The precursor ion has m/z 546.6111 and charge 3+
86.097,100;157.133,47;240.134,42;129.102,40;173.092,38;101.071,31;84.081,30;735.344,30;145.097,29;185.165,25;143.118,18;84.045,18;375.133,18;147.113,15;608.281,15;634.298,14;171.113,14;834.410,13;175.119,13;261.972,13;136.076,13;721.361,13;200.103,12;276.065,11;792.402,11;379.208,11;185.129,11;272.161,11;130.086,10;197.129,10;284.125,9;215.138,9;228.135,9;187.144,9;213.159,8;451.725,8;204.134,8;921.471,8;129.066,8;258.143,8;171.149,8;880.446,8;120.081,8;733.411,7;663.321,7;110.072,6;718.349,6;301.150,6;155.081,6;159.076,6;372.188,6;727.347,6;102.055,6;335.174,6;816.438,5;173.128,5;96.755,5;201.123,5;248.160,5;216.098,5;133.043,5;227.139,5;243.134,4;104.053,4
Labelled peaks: 84.045 [Imm-E-H2O]; 84.081 [Imm-K-NH3]; 86.097 [Imm-L/I]; 101.071 [Imm-Q]; 102.055 [Imm-E]; 104.053 [Imm-M]; 120.081 [Imm-F]; 129.102 [y1-H2O]; 130.086 [y1-NH3]; 147.113 [y1]; 157.133 [a2]; 185.129 [b2]; 204.134 [y2]; 335.174 [y3]; 451.725 [y8-H2O^2]; 718.349 [y12-H2O^2]; 727.347 [y12^2]
Leading candidate: AIEKFEKEAQEMGK, good
Mods: none
Calculated mass: 1636.8131 Da
Precursor mass error: -1.0 ppm
Intensity explained: 39%
Bond coverage: 4 of 13
Precursor neutral mass: 1636.811 Da
Probable co-eluting peptide: TAQAINDFGR, 2+, precursor 546.77. Ions: 173.092 [b2]; 175.119 [y1]; 301.150 [b3]; 372.188 [b4]; 379.208 [y3]; 608.281 [y5]; 721.361 [y6]; 792.402 [y7]

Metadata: The sample was taken from Trichoplax sp. H2. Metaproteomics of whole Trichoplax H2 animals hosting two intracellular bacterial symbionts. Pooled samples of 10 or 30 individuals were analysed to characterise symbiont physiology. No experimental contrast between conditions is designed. Experimental condition: material: whole animals. Proteolysis: trypsin. Mass spectrometer Q Exactive, fragmentation HCD.